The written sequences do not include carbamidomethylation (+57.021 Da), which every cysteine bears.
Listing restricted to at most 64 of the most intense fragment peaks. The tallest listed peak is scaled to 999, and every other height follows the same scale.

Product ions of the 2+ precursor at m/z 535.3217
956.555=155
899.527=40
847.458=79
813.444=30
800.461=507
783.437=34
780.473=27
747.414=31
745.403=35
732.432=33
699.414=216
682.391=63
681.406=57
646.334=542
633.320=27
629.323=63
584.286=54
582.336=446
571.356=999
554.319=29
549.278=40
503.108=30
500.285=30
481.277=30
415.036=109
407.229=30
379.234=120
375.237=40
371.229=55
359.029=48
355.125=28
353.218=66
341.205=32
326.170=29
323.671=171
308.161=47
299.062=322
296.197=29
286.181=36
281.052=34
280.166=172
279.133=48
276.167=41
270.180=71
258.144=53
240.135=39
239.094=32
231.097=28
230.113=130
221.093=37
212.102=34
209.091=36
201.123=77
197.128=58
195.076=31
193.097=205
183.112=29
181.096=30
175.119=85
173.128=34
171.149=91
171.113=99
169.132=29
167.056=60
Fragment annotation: y1 +R (175.119); y2 +T (276.167); y3 +V (375.237); y5 +PV (571.356); y5^2 (286.181); y6 +Q (699.414); y7 +T (800.461); y8 +V (899.527); y9 +G (956.555); b2 +LG (171.113); b3 +V (270.180); b4 +T (371.229); y6-H2O (681.406); y6-NH3 (682.391); y6-H2O^2 (341.205); y7-NH3 (783.437); b4-H2O (353.218); b5-H2O (481.277); internal PV-CO (169.132); internal VT-CO (173.128); internal VT-H2O (183.112); internal PV (197.128); internal VT (201.123); internal TQ-H2O (212.102); internal TQ (230.113); internal GVT-H2O (240.135); internal GVT (258.144); internal PVV (296.197)
Peptide matches:
1. LGVTQPVVTR, probability 99%
Modifications: none; Formula: C47H84N14O14; Monoisotopic mass: 1068.6291 Da; Precursor error: -0.3 ppm; Share of listed intensity explained: 49%; Cleavages seen: 8 of 9; Protein's organism: Aquifex aeolicus; Residues whose order the peaks leave open: P6-V7
Probable second peptide in the scan: EPVVPGAVM[+15.9949]R/2 at m/z 535.79, with b3 (326.170); y5 (549.278); y6 (646.334); y7 (745.403)

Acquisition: Material from Aquifex aeolicus was analysed. Sample conditions: strain: VF5; material: cells; medium: SME mineral medium with thiosulfate under H2/CO2; time: late exponential phase; extract: total protein extract (5% SDS), S-Trap digestion. Enzyme: trypsin. Spectra from Q Exactive, fragmentation method HCD.